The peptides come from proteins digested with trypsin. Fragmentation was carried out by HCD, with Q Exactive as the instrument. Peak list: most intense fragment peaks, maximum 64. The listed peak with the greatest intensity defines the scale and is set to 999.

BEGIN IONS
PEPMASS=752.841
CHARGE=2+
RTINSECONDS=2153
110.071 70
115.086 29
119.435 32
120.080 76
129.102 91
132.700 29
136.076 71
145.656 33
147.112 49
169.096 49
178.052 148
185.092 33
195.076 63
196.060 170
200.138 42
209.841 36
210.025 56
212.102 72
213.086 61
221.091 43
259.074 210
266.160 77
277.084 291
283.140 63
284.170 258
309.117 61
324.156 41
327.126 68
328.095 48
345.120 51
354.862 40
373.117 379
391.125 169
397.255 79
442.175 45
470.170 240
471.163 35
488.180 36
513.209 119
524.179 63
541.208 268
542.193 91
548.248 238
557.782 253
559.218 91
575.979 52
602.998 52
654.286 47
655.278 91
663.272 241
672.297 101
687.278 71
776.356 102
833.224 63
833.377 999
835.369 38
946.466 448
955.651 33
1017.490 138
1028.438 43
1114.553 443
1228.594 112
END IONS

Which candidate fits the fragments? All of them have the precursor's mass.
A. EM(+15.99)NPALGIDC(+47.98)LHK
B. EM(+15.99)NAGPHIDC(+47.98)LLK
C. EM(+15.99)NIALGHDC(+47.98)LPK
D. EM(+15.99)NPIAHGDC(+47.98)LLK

A
Number of matched b and y ions: 17 for A, 6 for B, 6 for C and 10 for D.

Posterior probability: 90%
Peaks accounted for:
- 147.11: y1
- 284.17: y2
- 397.26: y3
- 548.25: y4
- 663.27: y5
- 776.36: y6
- 833.38: y7
- 946.47: y8
- 1017.49: y9
- 1114.55: y10
- 557.78: y10++
- 1228.59: y11
- 277.08: b2
- 391.13: b3
- 488.18: b4
- 559.22: b5
- 672.30: b6
- 129.10: y1-H2O
- 266.16: y2-H2O
- 213.09: b2-CH4SO
- 259.07: b2-H2O
- 327.13: b3-CH4SO
- 373.12: b3-H2O
- 470.17: b4-H2O
- 541.21: b5-H2O
- 542.19: b5-NH3
- 654.29: b6-H2O
- 655.28: b6-NH3
- 169.10: int. PA
- 212.10: int. NP
- 283.14: int. NPA
- 110.07: immonium H